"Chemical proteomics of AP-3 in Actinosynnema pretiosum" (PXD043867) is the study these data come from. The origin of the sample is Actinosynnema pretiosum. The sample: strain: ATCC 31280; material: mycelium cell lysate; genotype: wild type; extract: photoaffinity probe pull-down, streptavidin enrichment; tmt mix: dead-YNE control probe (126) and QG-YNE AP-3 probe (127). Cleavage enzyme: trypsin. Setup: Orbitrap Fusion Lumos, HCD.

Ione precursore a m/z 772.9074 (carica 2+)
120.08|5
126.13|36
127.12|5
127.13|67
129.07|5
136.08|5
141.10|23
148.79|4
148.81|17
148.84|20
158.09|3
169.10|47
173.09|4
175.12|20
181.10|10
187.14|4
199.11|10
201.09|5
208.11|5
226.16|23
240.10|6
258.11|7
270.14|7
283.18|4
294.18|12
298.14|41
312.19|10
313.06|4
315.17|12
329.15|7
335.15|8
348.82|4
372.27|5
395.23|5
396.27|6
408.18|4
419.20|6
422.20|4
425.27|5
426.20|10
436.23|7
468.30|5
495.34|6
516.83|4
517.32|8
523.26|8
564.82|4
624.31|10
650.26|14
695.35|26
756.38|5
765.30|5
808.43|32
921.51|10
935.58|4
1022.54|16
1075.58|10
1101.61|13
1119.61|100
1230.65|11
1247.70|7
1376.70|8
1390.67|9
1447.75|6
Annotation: 175.12 -> y1 +R; 436.23 -> y4 +GGF; 523.26 -> y5 +S; 695.35 -> y7 +AT; 808.43 -> y8 +L; 1119.61 -> y11 +PTI; 1247.70 -> y12 +Q; 1376.70 -> y13 +E; 1447.75 -> y14 +A; 169.10 -> b2 +PA; 298.14 -> b3 +E; 426.20 -> b4 +Q; 624.31 -> b6 +PT; 921.51 -> b9 +ILA; 1022.54 -> b10 +T; 158.09 -> y1-NH3; 419.20 -> y4-NH3; 1101.61 -> y11-H2O; 1230.65 -> y12-NH3; 408.18 -> b4-H2O; 141.10 -> a2; 270.14 -> a3; 173.09 -> internal AT; 181.10 -> internal PT-H2O; 199.11 -> internal PT; 201.09 -> internal AE; 240.10 -> internal EQ-H2O; 258.11 -> internal EQ; 294.18 -> internal PTI-H2O; 312.19 -> internal PTI; 329.15 -> internal AEQ; 120.08 -> Imm-F
Matches:
  PAEQPTILATSGGFR, near certain, 99%
Chemical formula: C68H109N19O22
Theoretical neutral mass: 1543.7995 Da
Error: +0.5 ppm
Share of listed intensity explained: 60%
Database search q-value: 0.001
Protein match: Peptidase E (KCV87_14075, A0AA45LD54)
Organism: Actinosynnema pretiosum
Residues whose order the peaks leave open: P5-T6, G12-F14